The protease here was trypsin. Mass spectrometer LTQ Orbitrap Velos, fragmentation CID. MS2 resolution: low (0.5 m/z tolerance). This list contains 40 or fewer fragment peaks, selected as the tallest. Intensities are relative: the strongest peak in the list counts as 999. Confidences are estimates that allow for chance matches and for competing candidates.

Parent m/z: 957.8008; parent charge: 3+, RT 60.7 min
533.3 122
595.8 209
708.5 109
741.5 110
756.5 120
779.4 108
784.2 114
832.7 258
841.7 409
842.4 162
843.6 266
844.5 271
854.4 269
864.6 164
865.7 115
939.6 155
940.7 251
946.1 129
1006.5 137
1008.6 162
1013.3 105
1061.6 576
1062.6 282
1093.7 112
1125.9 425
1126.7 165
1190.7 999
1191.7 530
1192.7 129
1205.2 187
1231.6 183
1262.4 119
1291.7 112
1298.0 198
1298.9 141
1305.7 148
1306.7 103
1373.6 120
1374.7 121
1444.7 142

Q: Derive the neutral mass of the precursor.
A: The neutral mass is 2870.381 Da, from (m/z − 1.00728) × 3.

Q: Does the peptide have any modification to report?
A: Yes, oxidation on M13.

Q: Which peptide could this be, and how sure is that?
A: YNADGTPKPDFVM[+15.9949]NDPSYSGVILVAGK - 98%

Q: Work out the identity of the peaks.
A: 756.5 = y8, 843.6 = y9, 1006.5 = y10, 1093.7 = y11, 1190.7 = y12, 1013.3 = y19++, 1125.9 = y21++, 1262.4 = y24++, 1298.0 = y25++, 841.7 = b15++, 784.2 = y15++ or b14++, 1305.7 = y13 or b12, 1191.7 = y12 isotope

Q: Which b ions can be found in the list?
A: b15.

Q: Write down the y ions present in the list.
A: y8, y9, y10, y11, y12, y19, y21, y24 and y25.

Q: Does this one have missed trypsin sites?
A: Zero missed sites.